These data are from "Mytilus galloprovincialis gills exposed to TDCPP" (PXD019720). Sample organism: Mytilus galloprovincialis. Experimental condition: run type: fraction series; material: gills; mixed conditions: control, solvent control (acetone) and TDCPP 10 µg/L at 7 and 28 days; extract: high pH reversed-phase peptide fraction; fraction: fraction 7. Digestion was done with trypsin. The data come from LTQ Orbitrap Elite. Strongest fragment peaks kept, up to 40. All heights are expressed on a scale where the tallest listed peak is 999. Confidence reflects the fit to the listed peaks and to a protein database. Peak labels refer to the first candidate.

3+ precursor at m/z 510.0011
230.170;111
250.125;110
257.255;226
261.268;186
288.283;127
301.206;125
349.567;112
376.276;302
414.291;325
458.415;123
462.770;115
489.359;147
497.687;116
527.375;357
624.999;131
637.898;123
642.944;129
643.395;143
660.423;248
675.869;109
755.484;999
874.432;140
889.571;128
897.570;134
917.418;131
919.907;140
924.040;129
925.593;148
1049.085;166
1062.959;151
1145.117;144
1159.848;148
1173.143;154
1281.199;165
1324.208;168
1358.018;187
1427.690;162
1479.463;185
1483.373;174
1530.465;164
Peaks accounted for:
  230.170 whole tag
  301.206 b1
  376.276 y1
  414.291 b2
  489.359 y2
  527.375 b3
  643.395 y4-NH3
  660.423 y4
  755.484 b5
  925.593 b7
Sequence: [TMT6plex]-ALILDLGNLK[TMT6plex]
Estimated confidence: firm, 99%
Theoretical neutral mass: 1526.9802 Da
Precursor mass error: +0.9 ppm
From protein: Vacuolar protein sorting-associated protein 13A/C (MGAL_10B070249, A0A8B6GML2)
Location: 667-676
Species: Mytilus galloprovincialis